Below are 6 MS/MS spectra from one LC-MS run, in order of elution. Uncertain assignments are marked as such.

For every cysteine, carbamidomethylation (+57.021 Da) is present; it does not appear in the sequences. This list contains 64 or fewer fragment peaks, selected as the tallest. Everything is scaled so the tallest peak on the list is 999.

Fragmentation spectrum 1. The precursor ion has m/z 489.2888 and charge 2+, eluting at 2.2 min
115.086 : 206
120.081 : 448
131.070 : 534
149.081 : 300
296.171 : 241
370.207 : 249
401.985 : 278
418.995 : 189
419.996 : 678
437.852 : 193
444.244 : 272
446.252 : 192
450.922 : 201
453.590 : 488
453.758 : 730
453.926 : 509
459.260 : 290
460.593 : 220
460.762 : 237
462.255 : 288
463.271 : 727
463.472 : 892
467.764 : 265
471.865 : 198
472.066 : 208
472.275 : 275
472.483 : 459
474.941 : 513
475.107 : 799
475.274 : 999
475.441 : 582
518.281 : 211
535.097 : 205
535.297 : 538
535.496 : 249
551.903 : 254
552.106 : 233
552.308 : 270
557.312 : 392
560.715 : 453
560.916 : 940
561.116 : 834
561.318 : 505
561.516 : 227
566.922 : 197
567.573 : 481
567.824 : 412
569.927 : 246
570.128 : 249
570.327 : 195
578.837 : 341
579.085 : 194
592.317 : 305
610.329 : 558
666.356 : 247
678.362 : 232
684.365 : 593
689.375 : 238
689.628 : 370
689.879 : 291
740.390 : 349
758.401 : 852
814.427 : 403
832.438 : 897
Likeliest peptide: unidentified
Observed mass: 976.563 Da

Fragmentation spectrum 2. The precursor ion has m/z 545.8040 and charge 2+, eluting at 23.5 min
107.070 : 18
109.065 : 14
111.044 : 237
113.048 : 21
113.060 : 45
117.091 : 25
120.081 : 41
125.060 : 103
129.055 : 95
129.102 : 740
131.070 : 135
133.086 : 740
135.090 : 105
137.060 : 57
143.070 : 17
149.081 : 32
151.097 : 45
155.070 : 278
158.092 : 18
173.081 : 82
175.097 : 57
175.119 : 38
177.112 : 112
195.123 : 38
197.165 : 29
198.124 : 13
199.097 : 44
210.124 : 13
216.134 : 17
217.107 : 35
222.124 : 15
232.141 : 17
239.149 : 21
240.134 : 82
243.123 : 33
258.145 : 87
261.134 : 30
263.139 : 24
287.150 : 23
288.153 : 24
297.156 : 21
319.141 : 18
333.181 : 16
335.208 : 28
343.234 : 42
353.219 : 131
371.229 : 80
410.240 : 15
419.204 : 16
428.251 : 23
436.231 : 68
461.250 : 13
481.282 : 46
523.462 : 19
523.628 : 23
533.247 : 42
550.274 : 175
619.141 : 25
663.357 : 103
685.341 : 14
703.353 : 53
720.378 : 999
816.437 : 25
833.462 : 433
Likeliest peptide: (ac)-SKIGINGFGR
Estimated probability: 0.95
Not ruled out: none close
PTMs: acetylation on the N-terminus
Formula: C48H79N15O14
Calculated monoisotopic mass: 1089.5931 Da
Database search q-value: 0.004
Observed mass: 1089.593 Da
Peak assignments: 120.081 (imm F), 158.092 (y1-NH3), 175.119 (y1), 232.141 (y2), 240.134 (b2-H2O), 258.145 (b2), 319.141 (int. NGF), 343.234 (a3), 353.219 (b3-H2O), 371.229 (b3), 410.240 (b4-H2O), 419.204 (y4-NH3), 428.251 (b4), 436.231 (y4), 481.282 (y9^2+), 533.247 (y5-NH3), 550.274 (y5), 663.357 (y6), 703.353 (y7-NH3), 720.378 (y7), 816.437 (y8-NH3), 833.462 (y8)

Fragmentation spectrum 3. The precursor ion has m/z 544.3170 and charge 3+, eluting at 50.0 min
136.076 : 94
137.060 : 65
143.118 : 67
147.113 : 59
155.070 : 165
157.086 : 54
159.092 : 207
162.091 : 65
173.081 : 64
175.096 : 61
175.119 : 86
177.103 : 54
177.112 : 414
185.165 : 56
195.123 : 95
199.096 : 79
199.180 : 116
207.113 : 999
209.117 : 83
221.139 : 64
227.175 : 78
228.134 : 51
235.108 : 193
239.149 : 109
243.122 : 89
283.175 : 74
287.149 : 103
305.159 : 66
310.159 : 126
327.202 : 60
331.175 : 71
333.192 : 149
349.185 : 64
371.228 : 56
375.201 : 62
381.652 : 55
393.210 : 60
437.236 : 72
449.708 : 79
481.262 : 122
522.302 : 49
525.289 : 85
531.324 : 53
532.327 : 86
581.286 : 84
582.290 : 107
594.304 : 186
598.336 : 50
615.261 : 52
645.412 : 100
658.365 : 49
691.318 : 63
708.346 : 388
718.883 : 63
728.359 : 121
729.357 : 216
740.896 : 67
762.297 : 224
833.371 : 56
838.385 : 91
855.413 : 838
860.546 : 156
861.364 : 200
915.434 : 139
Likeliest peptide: none found
Observed mass: 1629.929 Da

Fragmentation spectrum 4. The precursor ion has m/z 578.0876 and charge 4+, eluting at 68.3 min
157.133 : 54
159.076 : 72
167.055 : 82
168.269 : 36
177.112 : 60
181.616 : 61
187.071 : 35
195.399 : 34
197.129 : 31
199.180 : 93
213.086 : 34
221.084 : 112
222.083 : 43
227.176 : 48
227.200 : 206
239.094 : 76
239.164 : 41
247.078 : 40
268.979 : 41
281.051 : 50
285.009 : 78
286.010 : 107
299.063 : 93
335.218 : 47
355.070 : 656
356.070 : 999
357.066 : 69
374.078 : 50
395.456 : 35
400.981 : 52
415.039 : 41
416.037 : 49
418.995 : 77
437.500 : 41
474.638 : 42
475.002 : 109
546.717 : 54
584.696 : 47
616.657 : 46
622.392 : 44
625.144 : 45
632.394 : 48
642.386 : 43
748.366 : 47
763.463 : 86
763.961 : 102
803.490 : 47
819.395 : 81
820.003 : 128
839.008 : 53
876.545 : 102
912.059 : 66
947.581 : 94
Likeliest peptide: ASGEAAAIIAVADARARSLLAIAK
Estimated probability: 0.90
Not ruled out: none close
PTMs: none
Formula: C100H177N31O31
Calculated monoisotopic mass: 2308.3227 Da
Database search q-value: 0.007
From protein: SD03319p (Stoml2, Q8T3K9)
Observed mass: 2308.321 Da
Peak assignments: 159.076 (b2), 584.696 (y17^3+), 763.463 (y15^2+), 763.961 (y15^2+ isotope), 820.003 (y16^2+), 876.545 (y17^2+), 912.059 (y18^2+), 947.581 (y19^2+)

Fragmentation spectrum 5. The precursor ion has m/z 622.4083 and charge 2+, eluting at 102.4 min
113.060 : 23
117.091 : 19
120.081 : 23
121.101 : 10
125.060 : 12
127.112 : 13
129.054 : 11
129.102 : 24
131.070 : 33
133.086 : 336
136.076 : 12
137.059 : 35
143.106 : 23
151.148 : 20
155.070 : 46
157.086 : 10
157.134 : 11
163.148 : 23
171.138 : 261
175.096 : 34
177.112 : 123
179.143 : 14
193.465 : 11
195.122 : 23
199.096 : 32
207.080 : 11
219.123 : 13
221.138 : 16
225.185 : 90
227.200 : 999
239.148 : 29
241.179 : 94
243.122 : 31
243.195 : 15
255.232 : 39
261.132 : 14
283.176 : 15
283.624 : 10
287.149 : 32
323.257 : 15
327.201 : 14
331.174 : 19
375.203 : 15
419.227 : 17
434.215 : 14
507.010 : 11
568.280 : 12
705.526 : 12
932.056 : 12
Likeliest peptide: none found
Observed mass: 1242.802 Da

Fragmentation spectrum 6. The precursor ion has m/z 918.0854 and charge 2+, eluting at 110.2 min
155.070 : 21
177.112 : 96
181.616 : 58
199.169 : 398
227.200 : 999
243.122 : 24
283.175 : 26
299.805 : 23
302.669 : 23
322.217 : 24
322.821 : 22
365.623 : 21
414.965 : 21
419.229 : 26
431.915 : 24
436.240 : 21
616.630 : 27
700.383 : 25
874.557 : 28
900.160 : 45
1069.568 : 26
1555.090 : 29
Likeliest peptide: unknown
Observed mass: 1834.156 Da

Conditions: Sample from Drosophila melanogaster. Recorded for this sample: material: ovary; extract: streptavidin-enriched biotinylated peptides. Protease for the digest: trypsin. Fragment spectra were generated by HCD and measured on Orbitrap Eclipse.